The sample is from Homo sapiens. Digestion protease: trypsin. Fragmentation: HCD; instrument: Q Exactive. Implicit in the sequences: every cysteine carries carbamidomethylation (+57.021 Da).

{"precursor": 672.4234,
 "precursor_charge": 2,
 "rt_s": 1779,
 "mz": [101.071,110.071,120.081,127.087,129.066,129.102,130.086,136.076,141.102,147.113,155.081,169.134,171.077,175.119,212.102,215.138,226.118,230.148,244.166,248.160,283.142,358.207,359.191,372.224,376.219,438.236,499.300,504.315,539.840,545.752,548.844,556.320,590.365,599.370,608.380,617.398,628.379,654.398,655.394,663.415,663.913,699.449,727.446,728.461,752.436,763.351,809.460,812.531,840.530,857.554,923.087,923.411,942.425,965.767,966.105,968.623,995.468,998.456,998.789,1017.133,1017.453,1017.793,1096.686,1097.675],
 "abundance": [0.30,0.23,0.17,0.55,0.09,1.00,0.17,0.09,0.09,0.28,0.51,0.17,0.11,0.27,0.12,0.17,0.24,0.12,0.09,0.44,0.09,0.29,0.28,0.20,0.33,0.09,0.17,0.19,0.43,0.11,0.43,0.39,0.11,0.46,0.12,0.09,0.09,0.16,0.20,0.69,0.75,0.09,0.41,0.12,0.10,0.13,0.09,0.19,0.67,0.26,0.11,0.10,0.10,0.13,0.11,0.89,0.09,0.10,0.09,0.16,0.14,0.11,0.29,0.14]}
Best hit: RLVTTGVLKQTK (confidence 0.99)
Formula: C59H110N18O17; Calculated mass: 1342.8296 Da; Precursor error: +1.9 ppm; Backbone bonds with an ion: 6 of 11; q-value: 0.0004; From protein: Histone H1.0 (H1-0, P07305); Position in protein: 74-85; Protein's organism: Homo sapiens; Order not fixed by the main ion series: R1-G6
Ions assigned:
m/z 101.071: imm(Q)
m/z 129.102: y1-H2O+
m/z 130.086: y1-NH3+
m/z 147.113: y1+
m/z 230.148: y2-H2O+
m/z 248.160: y2+
m/z 358.207: y3-H2O+
m/z 359.191: y3-NH3+
m/z 376.219: y3+
m/z 504.315: y4+
m/z 539.840: b10-H2O++
m/z 548.844: b10++
m/z 590.365: b11-H2O++
m/z 599.370: b11++
m/z 617.398: y5+
m/z 628.379: b6+
m/z 663.415: parent-H2O++
m/z 663.913: parent-NH3++
m/z 699.449: a7+
m/z 727.446: b7+
m/z 812.531: a8+
m/z 840.530: b8+
m/z 968.623: b9+
m/z 1096.686: b10+